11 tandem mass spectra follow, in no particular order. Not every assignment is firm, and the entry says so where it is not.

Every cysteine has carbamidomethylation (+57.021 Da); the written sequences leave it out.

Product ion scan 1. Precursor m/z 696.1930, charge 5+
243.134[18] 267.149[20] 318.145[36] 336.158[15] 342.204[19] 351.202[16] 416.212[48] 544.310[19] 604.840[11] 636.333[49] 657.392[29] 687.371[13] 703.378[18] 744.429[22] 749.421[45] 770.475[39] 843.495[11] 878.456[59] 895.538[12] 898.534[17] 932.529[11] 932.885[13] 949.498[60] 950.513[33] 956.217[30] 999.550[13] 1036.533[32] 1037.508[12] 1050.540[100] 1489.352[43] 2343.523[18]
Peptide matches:
1. TSFFQALGITTKISRGTIEILSDVQLIKPGDK, probable, 90%
Formula: C157H262N40O48
Monoisotopic mass: 3475.9290 Da
Backbone bonds with an ion: 8 of 31
Fragment ions:
y4	416.212
y28-17(2+)	1489.352
y7	770.475
b3-18	318.145
y27(3+)	956.217
y6	657.392
y5	544.310
y8	898.534
b3	336.158
y26(3+)	932.529

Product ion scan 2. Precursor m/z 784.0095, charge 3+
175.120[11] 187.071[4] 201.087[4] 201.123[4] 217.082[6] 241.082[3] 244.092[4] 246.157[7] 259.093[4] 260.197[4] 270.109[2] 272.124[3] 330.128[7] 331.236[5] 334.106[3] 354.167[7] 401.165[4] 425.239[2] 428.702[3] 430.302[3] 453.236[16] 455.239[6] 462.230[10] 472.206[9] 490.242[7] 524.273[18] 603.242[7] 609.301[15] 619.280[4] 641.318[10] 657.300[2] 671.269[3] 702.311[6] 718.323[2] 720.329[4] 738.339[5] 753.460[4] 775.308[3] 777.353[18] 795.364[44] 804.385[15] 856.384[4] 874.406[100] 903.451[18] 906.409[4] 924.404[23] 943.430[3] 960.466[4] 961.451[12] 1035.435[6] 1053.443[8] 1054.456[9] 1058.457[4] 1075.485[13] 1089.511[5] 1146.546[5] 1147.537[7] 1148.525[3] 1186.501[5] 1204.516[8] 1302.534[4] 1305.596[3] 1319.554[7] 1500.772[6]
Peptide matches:
1. AAEEAMVSELDENSPGTEWER, secure, 99%
Formula: C97H148N26O40S
Monoisotopic mass: 2349.0067 Da
Backbone bonds with an ion: 15 of 20
Fragment ions:
y7	874.406
y6	777.353
y9	1075.485
y8	961.451
y1	175.120
b5	472.206
y10	1204.516
y3	490.242
b6	603.242
y11	1319.554
int(AEE)	330.128
b7	702.311
int(SE)	217.082
y10-18	1186.501
y4	619.280
int(EN)	244.092
int(AE)	201.087
b4	401.165
y5	720.329
y11-17	1302.534
y7-18	856.384
y9-17	1058.457
int(EE)	259.093
y8-18	943.430
b3	272.124
y7-18(2+)	428.702
int(EE-18)	241.082

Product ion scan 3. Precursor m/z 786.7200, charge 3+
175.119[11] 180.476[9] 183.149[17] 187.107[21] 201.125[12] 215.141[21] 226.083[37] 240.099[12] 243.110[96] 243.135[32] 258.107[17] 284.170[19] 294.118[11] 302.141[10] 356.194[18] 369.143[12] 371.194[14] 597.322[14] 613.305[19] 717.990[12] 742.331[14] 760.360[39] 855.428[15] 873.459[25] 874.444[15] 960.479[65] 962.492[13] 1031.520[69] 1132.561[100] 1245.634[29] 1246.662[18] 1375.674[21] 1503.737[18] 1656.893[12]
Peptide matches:
1. NQLEQELEELTASLFEEAHK, secure, 99%
Formula: C102H160N26O38
Monoisotopic mass: 2357.1387 Da
Backbone bonds with an ion: 12 of 19
Fragment ions:
y10	1132.561
b2	243.110
y9	1031.520
y8	960.479
y6	760.360
b2-17	226.083
int(LE)	243.135
y11	1245.634
y7	873.459
int(LT)	215.141
y2	284.170
b5	613.305
b3	356.194
y13	1503.737
int(EQ)	258.107
b7	855.428
int(QLE)	371.194
b6	742.331
int(EQ-18)	240.099
int(SL)	201.125

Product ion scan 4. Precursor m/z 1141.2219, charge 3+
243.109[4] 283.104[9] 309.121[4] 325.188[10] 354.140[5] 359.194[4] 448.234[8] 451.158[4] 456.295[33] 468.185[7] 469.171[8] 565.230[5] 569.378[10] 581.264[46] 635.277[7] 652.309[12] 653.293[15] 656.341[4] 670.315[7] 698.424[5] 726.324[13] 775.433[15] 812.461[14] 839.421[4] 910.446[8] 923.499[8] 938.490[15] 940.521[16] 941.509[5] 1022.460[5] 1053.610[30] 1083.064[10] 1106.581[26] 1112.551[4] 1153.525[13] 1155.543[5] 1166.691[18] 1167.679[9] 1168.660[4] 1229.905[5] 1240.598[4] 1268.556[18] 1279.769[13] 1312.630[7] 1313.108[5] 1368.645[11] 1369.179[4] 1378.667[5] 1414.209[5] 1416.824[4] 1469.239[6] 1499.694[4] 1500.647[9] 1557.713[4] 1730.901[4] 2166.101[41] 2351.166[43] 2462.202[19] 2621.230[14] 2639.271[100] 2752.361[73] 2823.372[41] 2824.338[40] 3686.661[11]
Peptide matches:
1. ENGANLAICQWGFDDEANHLLLQNELPAIR, secure, 99%
Formula: C149H229N43O48S
Monoisotopic mass: 3420.6521 Da
Backbone bonds with an ion: 15 of 29
Fragment ions:
y22	2639.271
y23	2752.361
b6-18	581.264
y20	2351.166
y24	2823.372
y4	456.295
y9	1053.610
y21-17	2462.202
y10	1166.691
y8	940.521
b7-17	653.293
y7	812.461
y22-18	2621.230
y11	1279.769
b7-18	652.309
y19(2+)	1083.064
y5	569.378
b3-18	283.104
y16(2+)	923.499
b5-17	469.171
b5-18	468.185
b7	670.315
b4-18	354.140
y6	698.424
y12	1416.824
int(QN)	243.109

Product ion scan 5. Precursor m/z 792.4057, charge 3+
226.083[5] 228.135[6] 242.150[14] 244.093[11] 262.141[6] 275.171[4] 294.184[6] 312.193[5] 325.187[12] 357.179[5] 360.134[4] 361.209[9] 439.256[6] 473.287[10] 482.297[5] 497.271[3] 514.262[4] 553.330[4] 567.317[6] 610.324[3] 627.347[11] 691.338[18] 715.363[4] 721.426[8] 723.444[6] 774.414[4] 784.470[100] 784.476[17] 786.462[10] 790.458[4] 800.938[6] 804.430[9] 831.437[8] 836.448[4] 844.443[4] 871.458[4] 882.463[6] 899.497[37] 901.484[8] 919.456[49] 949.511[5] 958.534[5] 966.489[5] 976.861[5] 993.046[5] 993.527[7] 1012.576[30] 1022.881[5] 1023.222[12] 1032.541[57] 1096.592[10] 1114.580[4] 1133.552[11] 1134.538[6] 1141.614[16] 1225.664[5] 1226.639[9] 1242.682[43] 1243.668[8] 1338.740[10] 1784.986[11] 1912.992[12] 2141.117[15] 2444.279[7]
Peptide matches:
1. LSQNALFGMGNPLLDICAVVDK, secure, 98%
Formula: C104H171N27O32S2
Monoisotopic mass: 2374.2025 Da
Backbone bonds with an ion: 11 of 21
Fragment ions:
y9	1032.541
y8	919.456
y11	1242.682
y6	691.338
int(NPL)	325.187
b11	1133.552
b6	627.347
y7	804.430
y3	361.209
b8	831.437
y2	262.141
int(PLLD)	439.256
b5	514.262
int(GMGN)	360.134
b7	774.414
b6-17	610.324

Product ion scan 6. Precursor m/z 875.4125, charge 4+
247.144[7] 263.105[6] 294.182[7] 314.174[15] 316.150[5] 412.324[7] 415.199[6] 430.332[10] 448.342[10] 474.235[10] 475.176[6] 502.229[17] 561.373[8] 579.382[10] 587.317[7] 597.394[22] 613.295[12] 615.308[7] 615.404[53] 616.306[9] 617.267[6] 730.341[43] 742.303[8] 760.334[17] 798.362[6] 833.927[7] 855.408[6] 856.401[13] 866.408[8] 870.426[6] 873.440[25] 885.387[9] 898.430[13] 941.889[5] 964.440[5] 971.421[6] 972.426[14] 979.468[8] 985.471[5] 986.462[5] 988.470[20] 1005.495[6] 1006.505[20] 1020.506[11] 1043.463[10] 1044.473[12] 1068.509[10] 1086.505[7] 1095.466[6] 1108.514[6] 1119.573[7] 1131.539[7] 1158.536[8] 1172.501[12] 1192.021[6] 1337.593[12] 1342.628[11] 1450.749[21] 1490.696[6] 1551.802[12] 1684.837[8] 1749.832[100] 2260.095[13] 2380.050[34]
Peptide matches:
1. IGYNPASVAFVPISGWHGDNMLEASSNM[Oxidation]GWFK, probable, 85%
Formula: C159H228N40O46S2
Monoisotopic mass: 3497.6173 Da
Backbone bonds with an ion: 11 of 31
Fragment ions:
y21	2380.050
b9	873.440
y8	972.426
y10	1172.501
y9 iso1	1044.473
b26-17(2+)	1342.628
b10	1020.506
y9	1043.463
y7	885.387
b6	616.306
y9-64	979.468
b11	1119.573
y2	294.182
y6	798.362
y27(3+)	985.471

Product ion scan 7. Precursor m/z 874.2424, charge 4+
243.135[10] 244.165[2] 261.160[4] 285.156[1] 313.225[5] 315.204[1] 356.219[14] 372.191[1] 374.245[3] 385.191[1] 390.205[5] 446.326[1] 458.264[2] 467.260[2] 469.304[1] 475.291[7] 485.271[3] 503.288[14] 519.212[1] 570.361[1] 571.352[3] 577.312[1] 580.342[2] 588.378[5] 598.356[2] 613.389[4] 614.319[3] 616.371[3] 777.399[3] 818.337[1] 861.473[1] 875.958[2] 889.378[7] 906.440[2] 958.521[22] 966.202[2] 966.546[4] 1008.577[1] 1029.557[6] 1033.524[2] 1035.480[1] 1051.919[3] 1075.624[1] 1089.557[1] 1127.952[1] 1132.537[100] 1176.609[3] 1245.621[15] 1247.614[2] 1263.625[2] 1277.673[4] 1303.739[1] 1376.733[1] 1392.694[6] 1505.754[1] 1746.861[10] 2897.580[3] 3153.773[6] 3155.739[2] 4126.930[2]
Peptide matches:
1. IGGIGTVPVGRVETGVLKPGMVVTFAPANVTTEVK, probable, 90%
Formula: C157H265N41O46S
Monoisotopic mass: 3492.9378 Da
Backbone bonds with an ion: 9 of 34
Fragment ions:
y9	958.521
y10	1029.557
y31	3153.773
y12	1277.673
y11	1176.609
y31(3+)	1051.919
b7-18	580.342
y4-18	458.264
y28(3+)	966.202
b7	598.356
y13	1376.733
a7	570.361
y5	577.312
y8	861.473

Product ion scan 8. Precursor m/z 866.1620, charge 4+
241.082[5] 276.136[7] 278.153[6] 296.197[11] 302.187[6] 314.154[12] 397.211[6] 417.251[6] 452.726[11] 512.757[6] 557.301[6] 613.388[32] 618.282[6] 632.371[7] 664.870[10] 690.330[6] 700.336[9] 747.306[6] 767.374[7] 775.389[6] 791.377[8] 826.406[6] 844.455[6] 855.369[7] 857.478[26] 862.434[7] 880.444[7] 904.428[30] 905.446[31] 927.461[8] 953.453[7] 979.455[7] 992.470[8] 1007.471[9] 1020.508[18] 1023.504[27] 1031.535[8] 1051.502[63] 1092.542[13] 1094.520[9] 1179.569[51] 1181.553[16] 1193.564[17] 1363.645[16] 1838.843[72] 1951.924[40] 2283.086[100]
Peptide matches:
1. FRCPETLFQPSFIGMESAGIHETAYNSIMK, uncertain, 55%
2. FRCPETLFQPSFIGMESAGIHETTYNGIMK, outside chance, 35%
Fragment ions for the first candidate:
y21	2283.086
y17	1838.843
b8	1051.502
b9	1179.569
y18	1951.924
b7	904.428
a8	1023.504
y10	1193.564
b11	1363.645
b7(2+)	452.726
y19(3+)	700.336
y8	927.461
int(FQ)	276.136
y7	826.406
y2	278.153

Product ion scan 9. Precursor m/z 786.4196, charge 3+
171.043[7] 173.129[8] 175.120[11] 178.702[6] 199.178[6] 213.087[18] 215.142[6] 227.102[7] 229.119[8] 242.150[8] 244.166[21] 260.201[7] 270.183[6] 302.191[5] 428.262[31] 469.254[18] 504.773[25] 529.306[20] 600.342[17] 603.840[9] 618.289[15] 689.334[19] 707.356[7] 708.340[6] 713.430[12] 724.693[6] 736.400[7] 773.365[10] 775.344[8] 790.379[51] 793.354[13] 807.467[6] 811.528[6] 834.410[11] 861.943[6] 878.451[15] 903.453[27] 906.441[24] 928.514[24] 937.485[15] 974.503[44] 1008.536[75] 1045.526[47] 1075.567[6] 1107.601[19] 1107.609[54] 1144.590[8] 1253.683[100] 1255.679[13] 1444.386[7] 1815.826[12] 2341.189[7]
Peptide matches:
1. CDFIGSLIVVPDISQLATPGVR, probable, 90%
Formula: C105H173N27O32S
Monoisotopic mass: 2356.2461 Da
Backbone bonds with an ion: 9 of 21
Fragment ions:
y12	1253.683
y4	428.262
y9	928.514
b8	906.441
y5	529.306
y6	600.342
b7	793.354
y7	713.430
y1	175.120
b7-18	775.344

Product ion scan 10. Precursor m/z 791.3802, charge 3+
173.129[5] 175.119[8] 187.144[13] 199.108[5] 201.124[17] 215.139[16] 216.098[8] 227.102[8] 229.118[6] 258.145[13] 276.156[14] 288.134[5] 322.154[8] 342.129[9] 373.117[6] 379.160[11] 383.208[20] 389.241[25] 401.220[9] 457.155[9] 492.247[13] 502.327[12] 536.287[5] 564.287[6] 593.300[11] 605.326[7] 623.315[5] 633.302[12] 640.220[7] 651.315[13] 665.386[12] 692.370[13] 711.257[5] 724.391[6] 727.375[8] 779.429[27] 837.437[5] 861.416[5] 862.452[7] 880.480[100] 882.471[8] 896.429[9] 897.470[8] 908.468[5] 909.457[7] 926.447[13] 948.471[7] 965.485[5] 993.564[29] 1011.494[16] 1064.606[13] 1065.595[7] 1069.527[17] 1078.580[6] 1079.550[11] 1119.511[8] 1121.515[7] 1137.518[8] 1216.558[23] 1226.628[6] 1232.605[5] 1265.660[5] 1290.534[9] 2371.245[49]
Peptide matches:
1. LTWYSPEDDGGSAITNYIIEK, secure, 99%
Formula: C107H158N24O37
Monoisotopic mass: 2371.1220 Da
Backbone bonds with an ion: 13 of 20
Fragment ions:
y7	880.480
y8	993.564
y6	779.429
y3	389.241
b3-18	383.208
b2	215.139
y2	276.156
int(ITNY)	492.247
y9	1064.606
b5	651.315
a2	187.144
y2-18	258.145
b5-18	633.302
y5	665.386
y4	502.327
int(TNY)	379.160
b3	401.220
y17-17(2+)	896.429
b12-18	1290.534
int(PEDD)	457.155
int(PED)	342.129
int(PE)	227.102
int(TN)	216.098
y20-17(2+)	1121.515
b4	564.287
a4	536.287
y12	1265.660
y16(2+)	861.416
int(TW)	288.134
int(PE-28)	199.108

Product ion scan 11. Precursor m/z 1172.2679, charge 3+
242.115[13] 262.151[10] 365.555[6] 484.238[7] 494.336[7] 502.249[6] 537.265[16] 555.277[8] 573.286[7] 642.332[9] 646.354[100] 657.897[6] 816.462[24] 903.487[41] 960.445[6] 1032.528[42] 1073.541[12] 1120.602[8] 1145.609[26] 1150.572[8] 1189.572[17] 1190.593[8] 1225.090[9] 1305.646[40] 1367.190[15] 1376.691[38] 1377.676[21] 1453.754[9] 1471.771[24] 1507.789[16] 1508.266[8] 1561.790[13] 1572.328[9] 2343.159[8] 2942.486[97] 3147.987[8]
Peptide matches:
1. ASTLEAPILAVAPHSSFFDAIACIESGLPSTVSR, probable, 90%
Formula: C156H248N40O50S
Monoisotopic mass: 3513.7814 Da
Backbone bonds with an ion: 12 of 33
Fragment ions:
y6	646.354
y28	2942.486
y10	1032.528
y9	903.487
y12	1305.646
y13	1376.691
y11	1145.609
y28(2+)	1471.771
y8	816.462
y22(2+)	1189.572
b3-18	242.115
y2	262.151
y23(2+)	1225.090
b6-18	555.277
b6	573.286
int(PILAV)	494.336
b5-18	484.238
b5	502.249

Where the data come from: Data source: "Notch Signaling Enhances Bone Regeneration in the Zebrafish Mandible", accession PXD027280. The sample was obtained from Danio rerio. Peptides were produced with trypsin as the protease. The data come from Q Exactive HF. Note that fragments of known charge are reported as if singly charged.